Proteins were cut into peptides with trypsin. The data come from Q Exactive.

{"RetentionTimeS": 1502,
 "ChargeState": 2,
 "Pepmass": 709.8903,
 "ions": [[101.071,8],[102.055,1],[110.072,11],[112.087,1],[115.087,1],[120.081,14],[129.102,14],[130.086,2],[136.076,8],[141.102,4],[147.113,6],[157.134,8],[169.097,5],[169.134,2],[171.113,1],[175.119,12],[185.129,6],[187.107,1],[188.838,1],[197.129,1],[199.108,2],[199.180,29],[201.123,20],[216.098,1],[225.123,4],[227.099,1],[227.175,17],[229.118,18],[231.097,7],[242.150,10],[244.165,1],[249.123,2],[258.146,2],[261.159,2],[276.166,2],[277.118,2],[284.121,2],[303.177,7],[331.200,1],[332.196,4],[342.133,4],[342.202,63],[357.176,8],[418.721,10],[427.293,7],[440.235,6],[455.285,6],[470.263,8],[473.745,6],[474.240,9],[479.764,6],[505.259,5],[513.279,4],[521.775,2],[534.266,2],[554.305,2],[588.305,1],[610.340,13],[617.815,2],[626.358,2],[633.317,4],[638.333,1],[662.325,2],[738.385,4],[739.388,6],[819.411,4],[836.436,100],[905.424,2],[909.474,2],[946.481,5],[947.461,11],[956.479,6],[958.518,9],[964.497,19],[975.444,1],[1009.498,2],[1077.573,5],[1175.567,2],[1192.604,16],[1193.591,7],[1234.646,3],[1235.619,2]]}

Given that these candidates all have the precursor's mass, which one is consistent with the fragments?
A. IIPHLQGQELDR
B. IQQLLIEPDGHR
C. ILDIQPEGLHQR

ILDIQPEGLHQR, choice C.

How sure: confident
Fragment ions: Imm-Q (101.071), Imm-E (102.055), Imm-H (110.072), Imm-R-NH3 (112.087), int(GL) (171.113), y1 (175.119), a2 (199.180), int(LD-CO) (201.123), b2 (227.175), int(LD) (229.118), int(IQ) (242.150), int(PEG) (284.121), y2 (303.177), b3 (342.202), int(DIQ) (357.176), y7++ (418.721), a4 (427.293), y3 (440.235), b4 (455.285), int(LDIQ) (470.263), y8-H2O++ (473.745), y8-NH3++ (474.240), int(PEGLH) (534.266), y5 (610.340), int(PEGLHQ) (662.325), y6 (739.388), y7-NH3 (819.411), y7 (836.436), y8-H2O (946.481), y8-NH3 (947.461), y8 (964.497), y9 (1077.573), y10-NH3 (1175.567), y10 (1192.604)